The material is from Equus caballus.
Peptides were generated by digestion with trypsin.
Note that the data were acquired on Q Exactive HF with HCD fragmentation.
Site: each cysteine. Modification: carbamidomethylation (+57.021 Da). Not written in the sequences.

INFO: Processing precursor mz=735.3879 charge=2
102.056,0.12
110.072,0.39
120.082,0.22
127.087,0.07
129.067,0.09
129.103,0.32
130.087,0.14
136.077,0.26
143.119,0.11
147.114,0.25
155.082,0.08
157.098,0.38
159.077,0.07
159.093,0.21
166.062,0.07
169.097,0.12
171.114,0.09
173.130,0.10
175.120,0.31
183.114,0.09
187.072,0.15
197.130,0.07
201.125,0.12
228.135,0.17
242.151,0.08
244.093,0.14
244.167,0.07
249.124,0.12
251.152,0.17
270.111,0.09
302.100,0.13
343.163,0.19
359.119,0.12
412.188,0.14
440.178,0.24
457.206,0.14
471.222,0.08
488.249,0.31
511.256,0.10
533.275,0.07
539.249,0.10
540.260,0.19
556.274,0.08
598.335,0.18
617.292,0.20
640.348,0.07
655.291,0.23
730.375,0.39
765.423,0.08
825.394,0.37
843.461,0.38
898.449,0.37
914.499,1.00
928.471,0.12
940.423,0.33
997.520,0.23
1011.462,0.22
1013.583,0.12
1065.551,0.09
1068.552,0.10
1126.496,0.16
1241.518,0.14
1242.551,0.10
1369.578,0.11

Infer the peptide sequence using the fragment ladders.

The precursor, m/z 735.3879 with charge state 2+, has neutral mass 1468.761 Da.

y series, reading in from the C-terminus, initial value water plus a proton (19.018):
y1 175.120: +156.102 = R
y(n) 488.249: +313.129 = residues not identified by this step
y(n) 617.292: +129.043 = E
y(n) 730.375: +113.083 = L/I
y(n) 843.461: +113.086 = L/I
y(n) 914.499: +71.038 = A
Beyond the last y ion, up to the whole peptide (MH+): 555.27 = residues not identified by this step

b ions: N-terminus first, starting mass one proton (1.007):
b(n) 157.098: +156.091 = a mass that would fit R, or G + V
b(n) 228.135: +71.037 = A
b(n) 343.163: +115.028 = D
b(n) 457.206: +114.043 = N
b(n) 556.274: +99.068 = V

What the steps support is <gap 156.091>ADNVALLE<gap 313.129>R; they leave the rest open. Mass does not tell L from I, so L stands for either.

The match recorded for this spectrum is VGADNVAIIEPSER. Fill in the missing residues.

VG accounts for the 156.091 gap (calc. 156.090).
PSE accounts for the 313.129 gap (calc. 313.127).
Calculated mass 1468.752 Da; observed 1468.761 Da.

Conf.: high
Peak assignments: 175.120 y1, 488.249 y4, 617.292 y5, 730.375 y6, 843.461 y7, 914.499 y8, 157.098 b2, 228.135 b3, 343.163 b4, 457.206 b5, 556.274 b6, 471.222 y4-NH3, 440.178 b5-NH3, 539.249 b6-NH3, 129.103 a2, 244.093 int. GAD, 102.056 E immonium